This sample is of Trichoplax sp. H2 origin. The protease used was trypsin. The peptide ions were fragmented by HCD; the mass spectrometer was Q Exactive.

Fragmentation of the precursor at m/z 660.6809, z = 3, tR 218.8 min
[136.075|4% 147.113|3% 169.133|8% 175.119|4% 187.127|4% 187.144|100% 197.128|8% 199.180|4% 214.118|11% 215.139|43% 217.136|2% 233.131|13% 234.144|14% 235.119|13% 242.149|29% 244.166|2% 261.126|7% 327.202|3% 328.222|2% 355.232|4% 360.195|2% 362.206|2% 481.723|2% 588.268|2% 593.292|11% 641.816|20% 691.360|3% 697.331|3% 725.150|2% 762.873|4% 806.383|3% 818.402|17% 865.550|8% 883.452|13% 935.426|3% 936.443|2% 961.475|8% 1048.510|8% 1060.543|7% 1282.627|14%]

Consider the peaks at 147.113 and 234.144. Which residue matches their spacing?
The gap amounts to 87.031; the matching residue is serine (S) at residue mass 87.032.

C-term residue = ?
Lysine (K)

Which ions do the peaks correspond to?
147.11: y1 +K
234.14: y2 +S
362.21: y3 +Q
691.36: y6 +SEL
806.38: y7 +D
935.43: y8 +E
1048.51: y9 +L
593.29: y10++ +H
1282.63: y11 +P
641.82: y11++
762.87: y13++ +LE
883.45: y15++ +LQ
215.14: b2 +TL
328.22: b3 +L
697.33: y12-H2O++
818.40: y14-NH3++
197.13: b2-H2O
187.14: a2
235.12: PH internal
242.15: LQ internal
355.23: LLQ internal

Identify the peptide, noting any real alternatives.
TLLQLEPHLEDSELQSK
Assignment confidence: high
Not ruled out: n/a

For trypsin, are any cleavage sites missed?
No.

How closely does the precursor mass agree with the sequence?
The error is -0.1 ppm, given a calculated m/z of 660.6810.

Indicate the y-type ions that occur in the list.
y1, y2, y3, y6, y7, y8, y9, y10, y11, y13 and y15.